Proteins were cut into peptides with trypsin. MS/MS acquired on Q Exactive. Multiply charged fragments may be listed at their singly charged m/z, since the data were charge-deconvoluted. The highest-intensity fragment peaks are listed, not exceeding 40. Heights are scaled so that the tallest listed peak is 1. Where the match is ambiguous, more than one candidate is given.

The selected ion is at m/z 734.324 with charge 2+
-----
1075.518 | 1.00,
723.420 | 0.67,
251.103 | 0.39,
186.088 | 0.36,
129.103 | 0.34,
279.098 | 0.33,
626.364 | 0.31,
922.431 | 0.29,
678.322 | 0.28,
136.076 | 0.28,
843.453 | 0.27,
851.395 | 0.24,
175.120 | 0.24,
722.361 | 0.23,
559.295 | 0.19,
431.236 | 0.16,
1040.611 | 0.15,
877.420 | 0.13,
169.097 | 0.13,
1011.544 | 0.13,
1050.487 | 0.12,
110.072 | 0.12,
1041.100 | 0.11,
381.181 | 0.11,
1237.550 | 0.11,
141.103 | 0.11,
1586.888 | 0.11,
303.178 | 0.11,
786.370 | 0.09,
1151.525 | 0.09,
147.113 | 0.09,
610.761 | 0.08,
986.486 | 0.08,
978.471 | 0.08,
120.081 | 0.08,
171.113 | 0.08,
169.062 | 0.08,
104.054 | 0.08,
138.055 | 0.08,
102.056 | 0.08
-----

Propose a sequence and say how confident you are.
1) ANMTTYEYIM[Oxidation]SK [fairly high, 90%]

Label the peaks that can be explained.
immonium E = 102.06, immonium M = 104.05, y1-H2O = 129.10, immonium Y = 136.08, y1 = 147.11, b2-NH3 = 169.06, b2 = 186.09, y3 = 381.18, y6 = 786.37, y8-CH4SO = 986.49, y8 = 1050.49, y9 = 1151.53